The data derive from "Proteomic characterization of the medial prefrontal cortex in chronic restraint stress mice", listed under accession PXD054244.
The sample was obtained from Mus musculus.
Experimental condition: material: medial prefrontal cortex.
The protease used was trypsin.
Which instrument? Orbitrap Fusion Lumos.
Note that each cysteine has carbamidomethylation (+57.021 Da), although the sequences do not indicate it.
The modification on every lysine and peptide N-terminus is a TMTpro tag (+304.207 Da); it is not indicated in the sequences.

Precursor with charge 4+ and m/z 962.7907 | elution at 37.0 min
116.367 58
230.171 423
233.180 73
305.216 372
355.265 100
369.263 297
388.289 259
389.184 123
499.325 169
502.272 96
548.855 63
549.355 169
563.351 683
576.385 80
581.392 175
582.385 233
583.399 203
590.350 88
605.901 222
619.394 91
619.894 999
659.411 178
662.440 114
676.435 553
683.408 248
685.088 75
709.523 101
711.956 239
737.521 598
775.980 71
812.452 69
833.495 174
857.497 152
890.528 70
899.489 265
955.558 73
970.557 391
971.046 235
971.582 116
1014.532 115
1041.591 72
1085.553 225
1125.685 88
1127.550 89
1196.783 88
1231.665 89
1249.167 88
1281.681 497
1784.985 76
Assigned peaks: 683.408 [y3+], 812.452 [y4+], 899.489 [y5+], 1085.553 [y7+], 1281.681 [y9+], 857.497 [y10++], 737.521 [b1+], 369.263 [b1++], 499.325 [b3++], 1125.685 [b4+], 563.351 [b4++], 619.894 [b5++], 676.435 [b6++], 711.956 [b7++], 775.980 [b8++], 833.495 [b9++], 890.528 [b10++], 709.523 [a1+], 389.184 [internal-PYQ], 502.272 [internal-PYQL], 659.411 [internal-PEK], 305.216 [whole tag]
Matches: {"KPYQLIAQDNEPEKPVADSETKM": "99%"}
Molecular formula: C146[13C]28H283N33[15N]8O52S
Monoisotopic mass: 3847.1184 Da
Share of listed intensity explained: 62%
Cleavages seen: 15 of 22
Protein's organism: Mus musculus
Measured neutral mass: 3847.134 Da
Residues the ladder does not order: P2-Y3, E11-E13, P15-V16, A17-D18, T21-M23